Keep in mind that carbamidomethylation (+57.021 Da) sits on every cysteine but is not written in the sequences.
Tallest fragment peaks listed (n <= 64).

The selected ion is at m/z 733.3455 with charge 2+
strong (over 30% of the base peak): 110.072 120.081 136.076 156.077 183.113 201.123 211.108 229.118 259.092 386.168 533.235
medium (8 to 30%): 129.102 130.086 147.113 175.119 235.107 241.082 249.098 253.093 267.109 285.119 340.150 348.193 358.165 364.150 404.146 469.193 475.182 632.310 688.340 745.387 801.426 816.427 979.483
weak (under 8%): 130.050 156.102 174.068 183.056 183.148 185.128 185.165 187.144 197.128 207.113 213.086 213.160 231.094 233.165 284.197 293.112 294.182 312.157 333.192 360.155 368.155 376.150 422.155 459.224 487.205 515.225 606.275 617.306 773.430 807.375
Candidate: EVEEYALVFTEH - very strong, 99%
Modified residues: none | Elemental formula: C67H96N14O23 | Precursor error: -0.6 ppm | Matched intensity: 74% | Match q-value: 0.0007 | Neutral mass: 1464.676 Da | Peptide ends: one end was not made by the enzyme
Annotation:
H immonium: 110.07
F immonium: 120.08
Y immonium: 136.08
y1: 156.08
internal-AL: 185.13
internal-LV-CO: 185.17
a2: 201.12
internal-YA-CO: 207.11
b2-H2O: 211.11
internal-LV: 213.16
b2: 229.12
internal-YA: 235.11
internal-EE-H2O: 241.08
internal-EE: 259.09
y2-H2O: 267.11
internal-ALV: 284.20
y2: 285.12
internal-EY: 293.11
b3-H2O: 340.15
internal-YAL: 348.19
b3: 358.17
internal-EYA: 364.15
y3-H2O: 368.16
y3: 386.17
internal-EEY-H2O: 404.15
internal-EEY: 422.16
b4-H2O: 469.19
b4: 487.21
y4-H2O: 515.23
y4: 533.24
y5: 632.31
y6: 745.39
y7: 816.43
y8: 979.48

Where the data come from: The study's record names Spodoptera frugiperda and Trichoplusia ni. Conditions of this sample: strain: Sf21; material: cells; extract: tryptic peptides, high pH reversed-phase prefractionated; method: MaxQuant Andromeda peak list, HCD FTMS. Protease: trypsin. Peaks come from MaxQuant's processed lists, in which most multiply charged fragments are given as 1+.